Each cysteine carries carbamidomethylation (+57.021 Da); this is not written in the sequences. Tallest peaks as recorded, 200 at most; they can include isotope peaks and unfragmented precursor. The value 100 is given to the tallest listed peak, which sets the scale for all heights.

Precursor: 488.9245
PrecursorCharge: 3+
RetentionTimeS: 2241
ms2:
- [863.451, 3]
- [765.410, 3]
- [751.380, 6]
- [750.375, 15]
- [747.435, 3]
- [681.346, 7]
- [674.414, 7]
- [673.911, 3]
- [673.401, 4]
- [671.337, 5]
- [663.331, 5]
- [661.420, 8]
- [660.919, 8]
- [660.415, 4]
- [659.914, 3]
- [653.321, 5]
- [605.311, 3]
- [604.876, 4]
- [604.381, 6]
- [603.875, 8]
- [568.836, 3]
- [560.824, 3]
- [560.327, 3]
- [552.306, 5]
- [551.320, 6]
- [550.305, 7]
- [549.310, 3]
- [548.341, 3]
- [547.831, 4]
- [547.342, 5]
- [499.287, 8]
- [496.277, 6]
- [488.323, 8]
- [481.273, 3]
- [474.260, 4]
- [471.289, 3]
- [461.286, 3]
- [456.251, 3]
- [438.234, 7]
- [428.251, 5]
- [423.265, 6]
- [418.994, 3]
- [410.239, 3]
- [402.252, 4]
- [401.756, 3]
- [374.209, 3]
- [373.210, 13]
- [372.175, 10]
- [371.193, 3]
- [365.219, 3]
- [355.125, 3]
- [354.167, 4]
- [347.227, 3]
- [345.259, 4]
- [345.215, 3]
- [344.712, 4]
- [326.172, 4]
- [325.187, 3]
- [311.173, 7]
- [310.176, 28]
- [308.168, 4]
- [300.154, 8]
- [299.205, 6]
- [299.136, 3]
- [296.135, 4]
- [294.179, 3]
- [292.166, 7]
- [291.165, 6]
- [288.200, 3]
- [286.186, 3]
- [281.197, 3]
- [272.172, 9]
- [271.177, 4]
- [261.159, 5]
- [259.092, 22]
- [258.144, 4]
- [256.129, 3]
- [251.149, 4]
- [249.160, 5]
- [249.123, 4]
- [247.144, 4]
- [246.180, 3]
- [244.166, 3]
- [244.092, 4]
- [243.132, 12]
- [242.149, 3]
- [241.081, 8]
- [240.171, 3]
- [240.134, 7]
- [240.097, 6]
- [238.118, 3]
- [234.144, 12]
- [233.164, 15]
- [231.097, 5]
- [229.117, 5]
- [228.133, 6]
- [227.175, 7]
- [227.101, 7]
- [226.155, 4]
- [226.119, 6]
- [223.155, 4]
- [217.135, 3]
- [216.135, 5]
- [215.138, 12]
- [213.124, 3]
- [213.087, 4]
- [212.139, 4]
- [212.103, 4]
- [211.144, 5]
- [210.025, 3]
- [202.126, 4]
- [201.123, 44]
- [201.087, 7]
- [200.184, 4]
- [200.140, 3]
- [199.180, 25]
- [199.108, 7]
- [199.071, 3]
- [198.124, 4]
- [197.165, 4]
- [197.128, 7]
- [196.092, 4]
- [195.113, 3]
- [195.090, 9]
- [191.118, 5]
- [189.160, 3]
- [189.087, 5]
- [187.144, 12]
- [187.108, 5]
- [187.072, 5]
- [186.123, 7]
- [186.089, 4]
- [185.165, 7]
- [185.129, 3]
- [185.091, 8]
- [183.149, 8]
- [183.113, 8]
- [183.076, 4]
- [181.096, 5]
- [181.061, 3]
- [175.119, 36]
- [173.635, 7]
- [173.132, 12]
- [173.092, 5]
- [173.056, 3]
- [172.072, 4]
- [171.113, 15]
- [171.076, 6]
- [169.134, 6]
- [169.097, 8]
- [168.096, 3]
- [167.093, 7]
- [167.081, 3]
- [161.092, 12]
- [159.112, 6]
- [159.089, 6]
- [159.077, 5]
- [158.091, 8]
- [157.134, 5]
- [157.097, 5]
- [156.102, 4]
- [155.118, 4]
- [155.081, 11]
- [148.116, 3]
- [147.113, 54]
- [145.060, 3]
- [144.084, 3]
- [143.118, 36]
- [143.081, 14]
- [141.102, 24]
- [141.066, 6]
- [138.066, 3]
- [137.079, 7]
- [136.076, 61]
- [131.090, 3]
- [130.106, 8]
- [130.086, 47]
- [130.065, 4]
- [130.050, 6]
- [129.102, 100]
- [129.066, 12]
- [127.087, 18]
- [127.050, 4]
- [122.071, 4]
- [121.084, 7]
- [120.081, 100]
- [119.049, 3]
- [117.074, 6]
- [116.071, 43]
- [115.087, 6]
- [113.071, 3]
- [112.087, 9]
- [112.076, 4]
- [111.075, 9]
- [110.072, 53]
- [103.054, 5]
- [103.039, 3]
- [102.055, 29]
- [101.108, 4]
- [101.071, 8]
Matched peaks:
ion	m/z
y_1 +K	147.113
y_2 +Y	310.176
y_3 +L	423.265
y_4 +E	552.306
y_5 +E	681.346
b_2 +KG	186.123
b_3 +I	299.205
b_4 +E	428.251
b_5 +A	499.287
b_7 +DG	671.337
y_1-H2O	129.102
y_1-NH3	130.086
y_2-H2O	292.166
y_5-H2O	663.331
b_2-NH3	169.097
b_3-H2O	281.197
b_3-H2O++	141.102
b_4-H2O	410.239
b_5-H2O	481.273
b_7-H2O	653.321
a_1	101.108
a_5	471.289
internal ADG	244.092
internal GIE	300.154
internal IEE-H2O	354.167
internal GIEA	371.193
internal IEE	372.175
Imm-E	102.055
Imm-Y	136.076
y_1-NH3 M+1	131.090
Imm-Y M+1	137.079
y_1 M+1	148.116
Likeliest peptide: KGIEADGIEELYK (prob. 50%) or KGIEADGLEELYK (prob. 50%)
These differ only by I and L, which have the same mass.
Measured neutral mass: 1463.752 Da

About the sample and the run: Digest: trypsin. Fragmentation technique: HCD.